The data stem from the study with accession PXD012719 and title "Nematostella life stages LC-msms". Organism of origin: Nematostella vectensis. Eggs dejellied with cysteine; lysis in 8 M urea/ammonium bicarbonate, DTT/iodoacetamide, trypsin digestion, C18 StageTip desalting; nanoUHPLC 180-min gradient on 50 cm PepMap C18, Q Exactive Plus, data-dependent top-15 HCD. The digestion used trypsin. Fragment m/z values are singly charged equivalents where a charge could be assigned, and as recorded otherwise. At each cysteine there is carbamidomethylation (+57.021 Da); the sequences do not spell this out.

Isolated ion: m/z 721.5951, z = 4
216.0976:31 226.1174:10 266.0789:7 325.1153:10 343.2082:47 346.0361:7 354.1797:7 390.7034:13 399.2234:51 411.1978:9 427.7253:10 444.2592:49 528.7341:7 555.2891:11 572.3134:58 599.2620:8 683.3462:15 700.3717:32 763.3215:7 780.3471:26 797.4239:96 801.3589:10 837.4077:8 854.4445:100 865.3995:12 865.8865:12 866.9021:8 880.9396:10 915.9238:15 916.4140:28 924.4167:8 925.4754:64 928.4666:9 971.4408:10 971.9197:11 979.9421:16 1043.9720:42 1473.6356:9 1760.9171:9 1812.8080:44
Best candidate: SQQAHNNQSQAAAHQQTQAGPQQTPAR
Estimated confidence: near certain
Modifications: none; Theoretical neutral mass: 2882.3516 Da; Backbone bonds with an ion: 10 of 26; Protein: Argonaute 2 (U3MH35); Precursor neutral mass: 2882.351 Da
Ion assignments:
216.0976 31 b2
226.1174 10 internal PQ
266.0789 7 ?
325.1153 10 ?
343.2082 47 y3
346.0361 7 ?
354.1797 7 ?
390.7034 13 y7-17^2
399.2234 51 ?
411.1978 9 internal GPQQ
427.7253 10 y8^2
444.2592 49 y4
528.7341 7 ?
555.2891 11 y5-17
572.3134 58 y5
599.2620 8 ?
683.3462 15 y6-17
700.3717 32 y6
763.3215 7 ?
780.3471 26 ?
797.4239 96 y7
801.3589 10 b15^2
837.4077 8 ?
854.4445 100 y8
865.3995 12 ?
865.8865 12 ?
866.9021 8 ?
880.9396 10 y17^2
915.9238 15 ?
916.4140 28 ?
924.4167 8 ?
925.4754 64 y9
928.4666 9 ?
971.4408 10 ?
971.9197 11 ?
979.9421 16 b18^2
1043.9720 42 b20^2
1473.6356 9 ?
1760.9171 9 ?
1812.8080 44 b17-18